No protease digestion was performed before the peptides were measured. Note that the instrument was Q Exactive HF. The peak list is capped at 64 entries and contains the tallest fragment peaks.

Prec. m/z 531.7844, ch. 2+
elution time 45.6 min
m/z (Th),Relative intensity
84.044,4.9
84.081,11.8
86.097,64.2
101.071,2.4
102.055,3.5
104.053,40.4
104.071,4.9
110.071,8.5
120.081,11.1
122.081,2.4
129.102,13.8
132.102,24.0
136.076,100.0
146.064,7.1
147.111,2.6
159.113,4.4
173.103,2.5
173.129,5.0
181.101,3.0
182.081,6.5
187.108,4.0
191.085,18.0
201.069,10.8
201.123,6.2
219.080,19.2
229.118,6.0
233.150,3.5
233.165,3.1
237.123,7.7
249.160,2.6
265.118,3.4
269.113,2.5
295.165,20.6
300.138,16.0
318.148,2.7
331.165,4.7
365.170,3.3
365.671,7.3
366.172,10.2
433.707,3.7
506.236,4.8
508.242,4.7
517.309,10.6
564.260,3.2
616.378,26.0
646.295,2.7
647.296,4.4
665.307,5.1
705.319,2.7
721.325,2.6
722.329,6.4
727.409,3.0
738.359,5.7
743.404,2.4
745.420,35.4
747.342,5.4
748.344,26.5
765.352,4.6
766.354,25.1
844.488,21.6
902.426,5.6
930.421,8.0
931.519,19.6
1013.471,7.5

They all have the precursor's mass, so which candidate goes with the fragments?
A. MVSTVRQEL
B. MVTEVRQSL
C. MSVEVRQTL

C, MSVEVRQTL.

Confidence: very high
Peak annotations: 132.10 (y1), 233.15 (y2), 517.31 (y4), 616.38 (y5), 745.42 (y6), 844.49 (y7), 931.52 (y8), 219.08 (b2), 318.15 (b3), 727.41 (y6-H2O), 201.07 (b2-H2O), 300.14 (b3-H2O), 191.09 (a2), 159.11 (int SV-CO), 187.11 (int SV), 201.12 (int VE-CO), 229.12 (int VE), 84.04 (immonium E-H2O), 86.10 (immonium L/I), 101.07 (immonium Q), 102.06 (immonium E), 104.05 (immonium M)